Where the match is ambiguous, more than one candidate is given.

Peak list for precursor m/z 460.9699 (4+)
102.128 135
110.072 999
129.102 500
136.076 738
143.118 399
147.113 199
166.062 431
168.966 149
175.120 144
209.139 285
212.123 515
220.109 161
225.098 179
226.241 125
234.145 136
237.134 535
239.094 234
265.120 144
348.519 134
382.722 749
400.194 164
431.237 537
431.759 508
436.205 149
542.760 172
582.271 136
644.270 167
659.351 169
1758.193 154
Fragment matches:
  110.072 imm(H)
  136.076 imm(Y)
  237.134 b_2
  129.102 y_1-H2O
  209.139 a_2
  147.113 y_1
  542.760 y_9++
  644.270 b_5
  400.194 b_3
  436.205 y_14++++
  265.120 b_4++
Interpretation: VHYEDISHADENRQK (good, 90%)
Elemental formula: C77H117N25O28
Theoretical neutral mass: 1839.8500 Da
Matched intensity: 45%
Cleavages seen: 7 of 14
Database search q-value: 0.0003
Protein match: Surfactin synthase subunit 2 (srfAB, Q04747)
Residues: 87-101
Precursor neutral mass: 1839.850 Da
Residues whose order the peaks leave open: S7-Q14

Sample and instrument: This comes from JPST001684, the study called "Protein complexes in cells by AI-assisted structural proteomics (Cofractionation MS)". The sample analysed here came from Bacillus subtilis subsp. subtilis str. 168. Sample conditions: strain: 168. Proteins were cut into peptides with trypsin. For these measurements the instrument was Q Exactive.